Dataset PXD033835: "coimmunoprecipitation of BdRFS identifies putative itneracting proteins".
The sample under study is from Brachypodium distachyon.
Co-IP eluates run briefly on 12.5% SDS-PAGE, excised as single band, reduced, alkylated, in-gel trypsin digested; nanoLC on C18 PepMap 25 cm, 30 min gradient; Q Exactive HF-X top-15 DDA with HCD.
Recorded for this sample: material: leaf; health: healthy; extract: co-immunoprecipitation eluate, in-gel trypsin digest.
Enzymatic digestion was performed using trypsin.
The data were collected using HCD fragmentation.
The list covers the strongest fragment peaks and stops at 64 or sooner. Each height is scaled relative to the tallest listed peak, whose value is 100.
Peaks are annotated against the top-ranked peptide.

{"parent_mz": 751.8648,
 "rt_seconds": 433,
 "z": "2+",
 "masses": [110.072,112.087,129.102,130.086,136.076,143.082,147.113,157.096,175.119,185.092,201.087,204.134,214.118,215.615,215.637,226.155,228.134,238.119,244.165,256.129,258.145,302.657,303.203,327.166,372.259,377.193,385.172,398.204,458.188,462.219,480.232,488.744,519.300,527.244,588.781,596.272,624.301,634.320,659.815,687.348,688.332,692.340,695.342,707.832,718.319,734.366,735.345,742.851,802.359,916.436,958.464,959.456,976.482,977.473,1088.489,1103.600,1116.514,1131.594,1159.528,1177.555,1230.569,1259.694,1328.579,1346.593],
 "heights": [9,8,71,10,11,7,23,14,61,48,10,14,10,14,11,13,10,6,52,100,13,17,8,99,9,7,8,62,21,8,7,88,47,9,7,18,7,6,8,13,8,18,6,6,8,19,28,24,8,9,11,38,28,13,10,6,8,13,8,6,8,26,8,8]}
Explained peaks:
imm. R-NH3: 112.087
int. AA: 143.082
a2: 157.096
y1: 175.119
b2: 185.092
int. AE: 201.087
int. AAA: 214.118
a3: 228.134
b3-H2O: 238.119
b3: 256.129
b4: 327.166
int. AEPS: 385.172
b5: 398.204
int. PSSAD: 458.188
y9-NH3++: 480.232
y9++: 488.744
y4: 519.300
b6: 527.244
y11++: 588.781
b7: 624.301
y13++: 659.815
y6-H2O: 687.348
y6-NH3: 688.332
y14++: 695.342
y9-H2O: 958.464
y9-NH3: 959.456
y9: 976.482
y10-NH3: 1088.489
y11-NH3: 1159.528
y12-NH3: 1230.569
Putative peptide: [Acetyl]-AAAAAEPSSADTSRR
Conf.: confident, 99%
Not ruled out: n/a
Modified residues: acetylation on the N-terminus
Molecular formula: C59H99N21O25
Monoisotopic mass: 1501.7121 Da
Precursor error: +2.0 ppm
Matched intensity: 59%
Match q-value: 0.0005
Protein: Inositol-tetrakisphosphate 1-kinase (LOC100824610, I1I6H3)
Protein's organism: Brachypodium distachyon
Residues the ladder does not order: S8-D11, T12-R14